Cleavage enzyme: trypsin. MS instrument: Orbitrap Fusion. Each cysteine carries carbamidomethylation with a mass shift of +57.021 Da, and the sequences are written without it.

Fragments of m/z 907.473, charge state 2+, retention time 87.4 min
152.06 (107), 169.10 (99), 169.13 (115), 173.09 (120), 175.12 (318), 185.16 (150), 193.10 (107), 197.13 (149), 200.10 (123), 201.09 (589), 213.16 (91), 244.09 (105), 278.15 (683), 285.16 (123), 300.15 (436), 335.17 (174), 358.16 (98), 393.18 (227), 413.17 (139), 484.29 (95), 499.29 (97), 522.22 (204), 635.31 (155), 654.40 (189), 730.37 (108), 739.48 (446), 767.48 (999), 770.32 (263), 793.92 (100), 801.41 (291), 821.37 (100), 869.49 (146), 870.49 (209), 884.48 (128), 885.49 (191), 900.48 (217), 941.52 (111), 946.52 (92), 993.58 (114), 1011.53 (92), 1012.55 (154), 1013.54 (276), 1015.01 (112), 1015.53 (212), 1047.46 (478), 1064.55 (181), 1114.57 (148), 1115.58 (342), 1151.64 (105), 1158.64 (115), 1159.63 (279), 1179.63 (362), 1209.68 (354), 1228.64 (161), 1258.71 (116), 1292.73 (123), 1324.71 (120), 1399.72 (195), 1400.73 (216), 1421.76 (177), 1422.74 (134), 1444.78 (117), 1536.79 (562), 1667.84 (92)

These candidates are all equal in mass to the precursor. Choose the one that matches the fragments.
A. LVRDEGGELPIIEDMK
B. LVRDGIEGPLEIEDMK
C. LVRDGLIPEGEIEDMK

C
Matching the b and y ions to the spectrum gives 12 for A, 13 for B and 16 for C.

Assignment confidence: very strong, 99%
Labelled peaks: 185.16 = a(2) | 213.16 = b(2) | 278.15 = y(2) | 300.15 = int(GEI) | 358.16 = int(IED) | 393.18 = y(3) | 413.17 = int(PEGE) | 484.29 = b(4) | 522.22 = y(4) | 635.31 = y(5) | 654.40 = b(6) | 739.48 = a(7) | 767.48 = b(7) | 821.37 = y(7) | 993.58 = b(9) | 1047.46 = y(9) | 1151.64 = a(11) | 1179.63 = b(11) | 1292.73 = b(12) | 1421.76 = b(13) | 1536.79 = b(14) | 1667.84 = b(15)